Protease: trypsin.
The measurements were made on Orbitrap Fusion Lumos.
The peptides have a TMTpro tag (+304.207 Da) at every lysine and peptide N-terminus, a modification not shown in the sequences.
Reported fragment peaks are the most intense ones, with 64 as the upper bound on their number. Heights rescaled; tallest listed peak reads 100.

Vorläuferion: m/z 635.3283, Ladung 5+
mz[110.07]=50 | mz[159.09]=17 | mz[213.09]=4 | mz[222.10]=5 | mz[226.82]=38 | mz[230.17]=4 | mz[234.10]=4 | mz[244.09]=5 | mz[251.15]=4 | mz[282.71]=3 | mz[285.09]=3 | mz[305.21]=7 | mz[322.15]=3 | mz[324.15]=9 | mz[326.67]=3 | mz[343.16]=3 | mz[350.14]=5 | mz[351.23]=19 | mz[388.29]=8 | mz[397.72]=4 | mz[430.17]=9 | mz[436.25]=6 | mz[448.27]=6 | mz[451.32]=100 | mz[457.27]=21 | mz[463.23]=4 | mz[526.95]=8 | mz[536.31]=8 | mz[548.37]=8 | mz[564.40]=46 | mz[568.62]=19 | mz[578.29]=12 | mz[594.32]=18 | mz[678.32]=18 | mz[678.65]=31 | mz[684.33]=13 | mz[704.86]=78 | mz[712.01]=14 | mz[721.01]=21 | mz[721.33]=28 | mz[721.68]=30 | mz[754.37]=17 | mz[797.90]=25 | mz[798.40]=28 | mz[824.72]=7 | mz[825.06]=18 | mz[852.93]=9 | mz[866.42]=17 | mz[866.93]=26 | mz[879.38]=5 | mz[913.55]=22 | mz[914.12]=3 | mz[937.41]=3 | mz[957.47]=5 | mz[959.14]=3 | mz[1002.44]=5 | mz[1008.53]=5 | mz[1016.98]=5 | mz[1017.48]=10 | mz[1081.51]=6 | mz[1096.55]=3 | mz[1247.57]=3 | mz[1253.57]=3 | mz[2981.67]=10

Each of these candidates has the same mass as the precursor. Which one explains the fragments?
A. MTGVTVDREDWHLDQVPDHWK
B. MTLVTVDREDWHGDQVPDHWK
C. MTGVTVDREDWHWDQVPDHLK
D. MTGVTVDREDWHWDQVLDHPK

Candidate C: MTGVTVDREDWHWDQVPDHLK.

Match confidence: 99%
Annotated peaks: y1 = 451.32, y2 = 564.40, y2^2 = 282.71, y3^2 = 351.23, y5 = 913.55, y5^2 = 457.27, y10^3 = 526.95, b1 = 436.25, b3 = 594.32, b7 = 1008.53, b10^2 = 704.86, b11^2 = 797.90, b12^2 = 866.42, b14^2 = 1016.98, b14^3 = 678.32, b15^3 = 721.01, b18^3 = 824.72, y5-H2O^2 = 448.27, internal PD = 213.09, internal DQ = 244.09, internal HL = 251.15, internal WH = 324.15, internal DQV = 343.16, internal PDH = 350.14, internal WDQ = 430.17, internal PDHL = 463.23, immonium H = 110.07, immonium W = 159.09, whole tag = 305.21, b14^3 M+1 = 678.65, b11^2 M+1 = 798.40, b18^3 M+1 = 825.06, b12^2 M+1 = 866.93, b14^2 M+1 = 1017.48